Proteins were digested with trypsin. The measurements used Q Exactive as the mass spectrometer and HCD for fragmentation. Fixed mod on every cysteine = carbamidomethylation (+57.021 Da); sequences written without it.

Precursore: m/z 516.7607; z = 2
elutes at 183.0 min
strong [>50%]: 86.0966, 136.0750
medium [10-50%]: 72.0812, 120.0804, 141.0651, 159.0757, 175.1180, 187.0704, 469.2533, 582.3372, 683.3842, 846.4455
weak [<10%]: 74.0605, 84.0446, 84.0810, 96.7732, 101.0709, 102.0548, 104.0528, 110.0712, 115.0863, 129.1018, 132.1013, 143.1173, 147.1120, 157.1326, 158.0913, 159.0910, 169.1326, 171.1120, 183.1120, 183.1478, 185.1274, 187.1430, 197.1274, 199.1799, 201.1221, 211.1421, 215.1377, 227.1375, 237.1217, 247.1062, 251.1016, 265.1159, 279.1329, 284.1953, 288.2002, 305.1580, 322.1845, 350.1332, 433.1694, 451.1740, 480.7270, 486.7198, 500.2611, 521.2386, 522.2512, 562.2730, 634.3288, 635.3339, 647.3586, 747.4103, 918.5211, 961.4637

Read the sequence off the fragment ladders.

The uncharged mass of the precursor at m/z 516.7607 (2+) is 1031.507 Da.

The y-ion series, read from the C-terminus, with a start of 19.018 (water plus a proton):
y1 175.1180: +156.1002 = R
y2 322.1845: +147.0665 = F
y3 469.2533: +147.0688 = F
y4 582.3372: +113.0839 = L/I
y5 683.3842: +101.0470 = T
y6 846.4455: +163.0613 = Y
y7 961.4637: +115.0182 = D
Difference between MH+ and the last y ion: 71.05 = A

With a proton (1.007) as the starting point, the b ladder from the N-terminus reads:
b 187.0704: +186.0631 = a gap that could be W, or A + D, or E + G
b 350.1332: +163.0628 = Y

The peptide comes out as ADYTIFFR, calculated mass 1031.508 Da. Telling L from I takes more than these masses.

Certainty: 99%
Fragment ions:
| m/z | ion |
|---|---|
| 74.0605 | imm. T |
| 86.0966 | imm. L/I |
| 120.0804 | imm. F |
| 136.0750 | imm. Y |
| 158.0913 | y1-NH3 |
| 159.0757 | a2 |
| 175.1180 | y1 |
| 187.0704 | b2 |
| 187.1430 | internal TI-CO |
| 197.1274 | internal TI-H2O |
| 215.1377 | internal TI |
| 237.1217 | internal YT-CO |
| 247.1062 | internal YT-H2O |
| 265.1159 | internal YT |
| 305.1580 | y2-NH3 |
| 322.1845 | y2 |
| 350.1332 | b3 |
| 433.1694 | b4-H2O |
| 469.2533 | y3 |
| 582.3372 | y4 |
| 683.3842 | y5 |
| 846.4455 | y6 |
| 961.4637 | y7 |